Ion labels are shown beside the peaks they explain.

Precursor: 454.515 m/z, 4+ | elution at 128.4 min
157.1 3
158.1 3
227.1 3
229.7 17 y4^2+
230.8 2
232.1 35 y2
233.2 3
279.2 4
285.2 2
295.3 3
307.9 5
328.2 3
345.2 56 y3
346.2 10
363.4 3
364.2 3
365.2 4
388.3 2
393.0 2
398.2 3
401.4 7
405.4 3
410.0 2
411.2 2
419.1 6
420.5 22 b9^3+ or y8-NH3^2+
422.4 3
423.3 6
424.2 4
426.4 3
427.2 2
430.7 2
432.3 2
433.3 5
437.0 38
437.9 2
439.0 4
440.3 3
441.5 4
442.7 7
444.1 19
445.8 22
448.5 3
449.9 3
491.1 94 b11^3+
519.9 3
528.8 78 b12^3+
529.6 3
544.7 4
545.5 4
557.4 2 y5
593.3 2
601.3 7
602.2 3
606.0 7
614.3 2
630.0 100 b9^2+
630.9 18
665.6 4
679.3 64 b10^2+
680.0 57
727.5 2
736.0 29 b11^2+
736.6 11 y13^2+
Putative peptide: [+229.1629]-NLHHEVELGVLLGR
Est. probability: 99%
Monoisotopic mass: 1814.0366 Da
Explained intensity: 61%
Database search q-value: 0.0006
Observed mass: 1814.031 Da
Residues the ladder does not order: L2-G9, G13-R14

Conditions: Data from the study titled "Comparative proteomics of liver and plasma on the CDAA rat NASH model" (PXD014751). This sample is of Rattus norvegicus origin. Recorded for this sample: strain: Han Wistar (RjHan:WI); time: 12 weeks on diet; diet: CDAA and CSAA animals mixed in one TMT plex. Enzyme used for proteolysis: trypsin. Precursors were fragmented using CID; instrument: Orbitrap Fusion Lumos. Fragment masses are of low resolution, good to about 0.5 m/z.